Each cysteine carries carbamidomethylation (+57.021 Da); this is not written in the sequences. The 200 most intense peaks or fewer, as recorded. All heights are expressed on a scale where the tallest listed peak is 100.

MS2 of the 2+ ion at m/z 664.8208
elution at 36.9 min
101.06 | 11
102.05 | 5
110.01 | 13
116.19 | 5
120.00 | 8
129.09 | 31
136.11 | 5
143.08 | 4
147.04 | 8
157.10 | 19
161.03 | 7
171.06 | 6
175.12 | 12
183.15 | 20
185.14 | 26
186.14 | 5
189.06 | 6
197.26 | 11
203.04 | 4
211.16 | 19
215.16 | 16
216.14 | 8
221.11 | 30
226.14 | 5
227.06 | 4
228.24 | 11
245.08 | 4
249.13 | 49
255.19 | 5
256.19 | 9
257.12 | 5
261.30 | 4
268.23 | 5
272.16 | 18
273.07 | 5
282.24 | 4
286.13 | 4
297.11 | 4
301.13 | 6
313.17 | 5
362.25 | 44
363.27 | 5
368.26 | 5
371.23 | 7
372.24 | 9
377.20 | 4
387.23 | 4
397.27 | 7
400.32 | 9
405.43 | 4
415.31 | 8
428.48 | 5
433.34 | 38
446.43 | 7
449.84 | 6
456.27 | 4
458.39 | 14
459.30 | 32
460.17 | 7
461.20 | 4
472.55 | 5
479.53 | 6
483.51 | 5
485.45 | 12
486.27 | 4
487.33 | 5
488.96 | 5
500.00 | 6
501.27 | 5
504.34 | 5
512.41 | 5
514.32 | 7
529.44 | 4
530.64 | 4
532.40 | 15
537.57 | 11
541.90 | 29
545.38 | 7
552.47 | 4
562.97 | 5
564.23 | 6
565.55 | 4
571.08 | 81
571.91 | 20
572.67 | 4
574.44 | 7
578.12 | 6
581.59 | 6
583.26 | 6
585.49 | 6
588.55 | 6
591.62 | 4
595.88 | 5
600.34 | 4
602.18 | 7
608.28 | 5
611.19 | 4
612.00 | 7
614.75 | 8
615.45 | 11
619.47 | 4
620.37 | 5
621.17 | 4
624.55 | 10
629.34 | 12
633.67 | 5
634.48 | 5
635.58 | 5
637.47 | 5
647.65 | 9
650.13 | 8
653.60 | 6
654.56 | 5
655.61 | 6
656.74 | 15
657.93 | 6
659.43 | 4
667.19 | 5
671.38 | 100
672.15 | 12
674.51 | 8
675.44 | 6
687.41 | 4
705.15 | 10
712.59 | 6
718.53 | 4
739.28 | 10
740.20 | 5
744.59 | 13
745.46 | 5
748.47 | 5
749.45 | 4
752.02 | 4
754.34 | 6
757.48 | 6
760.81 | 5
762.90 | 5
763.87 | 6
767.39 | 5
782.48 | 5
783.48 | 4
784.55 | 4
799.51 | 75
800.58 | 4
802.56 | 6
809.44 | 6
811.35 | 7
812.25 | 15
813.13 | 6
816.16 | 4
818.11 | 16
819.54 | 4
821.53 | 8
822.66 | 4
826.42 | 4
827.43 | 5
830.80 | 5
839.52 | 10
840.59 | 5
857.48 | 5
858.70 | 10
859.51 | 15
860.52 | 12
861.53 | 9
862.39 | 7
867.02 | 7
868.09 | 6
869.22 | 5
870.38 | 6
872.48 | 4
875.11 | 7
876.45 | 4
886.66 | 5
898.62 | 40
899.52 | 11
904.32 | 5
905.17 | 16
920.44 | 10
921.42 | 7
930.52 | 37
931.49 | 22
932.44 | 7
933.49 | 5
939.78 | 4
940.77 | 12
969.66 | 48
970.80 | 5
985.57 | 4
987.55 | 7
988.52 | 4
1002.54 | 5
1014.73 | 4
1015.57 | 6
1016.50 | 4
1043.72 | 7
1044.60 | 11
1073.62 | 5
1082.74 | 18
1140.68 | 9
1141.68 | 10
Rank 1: TSPLADDEEVPR
ID confidence: 90%
Other candidates: n/a
Formula: C55H89N15O23; Monoisotopic mass: 1327.6256 Da; Precursor mass error: +1.1 ppm; Intensity explained: 14%; Bonds covered: 8 of 11; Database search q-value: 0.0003; From protein: Ribosomal protein S12, mitochondrial (TGME49_219770, S8EUD1); Position in protein: 562-573; Protein's organism: Toxoplasma gondii; Order taken from the database: T1-S2, E8-V10
Explained peaks: 175.12 is y1, 272.16 is y2, 629.34 is y5, 744.59 is y6, 859.51 is y7, 930.52 is y8, 1140.68 is y10, 571.08 is y10++, 189.06 is b2, 286.13 is b3, 157.10 is y1-H2O, 171.06 is b2-H2O, 268.23 is b3-H2O, 811.35 is b8-H2O, 745.46 is y6 isotope, 931.49 is y8 isotope

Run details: The sample was taken from Toxoplasma gondii. Protein cleavage by trypsin. Acquisition was done on Orbitrap Eclipse. MS2 resolution: low (0.5 m/z tolerance).